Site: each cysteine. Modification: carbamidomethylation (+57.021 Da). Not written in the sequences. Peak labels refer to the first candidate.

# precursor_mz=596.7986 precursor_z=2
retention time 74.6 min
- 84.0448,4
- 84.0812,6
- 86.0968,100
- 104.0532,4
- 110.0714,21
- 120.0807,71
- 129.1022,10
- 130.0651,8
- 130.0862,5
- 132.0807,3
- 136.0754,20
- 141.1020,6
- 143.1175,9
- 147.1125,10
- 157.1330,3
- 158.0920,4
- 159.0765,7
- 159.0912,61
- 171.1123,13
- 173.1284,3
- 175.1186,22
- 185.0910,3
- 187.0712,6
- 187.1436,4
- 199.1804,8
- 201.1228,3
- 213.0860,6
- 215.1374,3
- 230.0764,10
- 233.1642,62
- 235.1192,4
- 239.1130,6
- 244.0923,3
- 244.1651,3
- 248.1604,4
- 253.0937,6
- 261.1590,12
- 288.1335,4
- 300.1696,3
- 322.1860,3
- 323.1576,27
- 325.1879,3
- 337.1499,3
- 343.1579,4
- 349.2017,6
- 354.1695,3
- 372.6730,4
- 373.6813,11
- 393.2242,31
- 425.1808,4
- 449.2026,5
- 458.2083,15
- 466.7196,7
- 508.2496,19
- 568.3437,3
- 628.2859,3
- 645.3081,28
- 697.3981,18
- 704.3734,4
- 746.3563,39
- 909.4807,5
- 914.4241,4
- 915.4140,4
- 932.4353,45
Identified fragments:
mz,ion
86.0968,imm(L/I)
110.0714,imm(H)
120.0807,imm(F)
158.0920,y1-NH3
159.0765,DA-CO internal
159.0912,imm(W)
175.1186,y1
187.0712,DA internal
233.1642,a2
239.1130,TH internal
253.0937,HD internal
261.1590,b2
288.1335,WT internal
300.1696,IW internal
322.1860,y2
323.1576,y5 2+
373.6813,y6 2+
393.2242,y3
458.2083,y7-NH3 2+
466.7196,y7 2+
508.2496,y4
628.2859,y5-NH3
645.3081,y5
746.3563,y6
914.4241,y7-H2O
915.4140,y7-NH3
932.4353,y7
Likeliest peptide: FIWTHDAFR
Probability correct: 99%
Runners-up: none in contention
Modified residues: none; Matched intensity: 74%; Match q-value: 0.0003; Precursor neutral mass: 1191.583 Da

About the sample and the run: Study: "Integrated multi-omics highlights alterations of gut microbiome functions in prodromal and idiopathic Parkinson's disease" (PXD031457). Digestion: trypsin. Instrument = Q Exactive HF.